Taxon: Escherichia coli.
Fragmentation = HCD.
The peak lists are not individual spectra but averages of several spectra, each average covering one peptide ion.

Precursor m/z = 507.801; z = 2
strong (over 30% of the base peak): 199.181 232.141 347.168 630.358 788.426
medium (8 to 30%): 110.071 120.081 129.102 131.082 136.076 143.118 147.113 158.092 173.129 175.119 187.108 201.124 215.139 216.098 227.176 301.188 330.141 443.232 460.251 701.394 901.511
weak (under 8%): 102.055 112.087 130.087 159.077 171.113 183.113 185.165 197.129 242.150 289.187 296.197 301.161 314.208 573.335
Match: LLSAGLIN(deam)GR
Assignment confidence: 99%
Mods: deamidation on N8
Chemical formula: C44H79N13O14
Theoretical neutral mass: 1013.5869 Da
Intensity explained: 80%
Cleavages seen: 9 of 9
From protein: 5-methyltetrahydropteroyltriglutamate--homocysteine methyltransferase (metE, P25665)
Position in protein: 285-294
Stretches of unproven order: none
What each peak is:
112.087  immonium R-NH3
131.082  internal-SA-CO
143.118  internal-GL-CO
158.092  y1-NH3
159.077  internal-SA
171.113  internal-GL
173.129  internal-LS-CO
175.119  y1
183.113  internal-LS-H2O
199.181  a2
201.124  internal-LS
216.098  internal-SAG
227.176  b2
232.141  y2
242.150  internal-AGL
296.197  b3-H2O
314.208  b3
330.141  y3-NH3
347.168  y3
460.251  y4
573.335  y5
630.358  y6
701.394  y7
788.426  y8
901.511  y9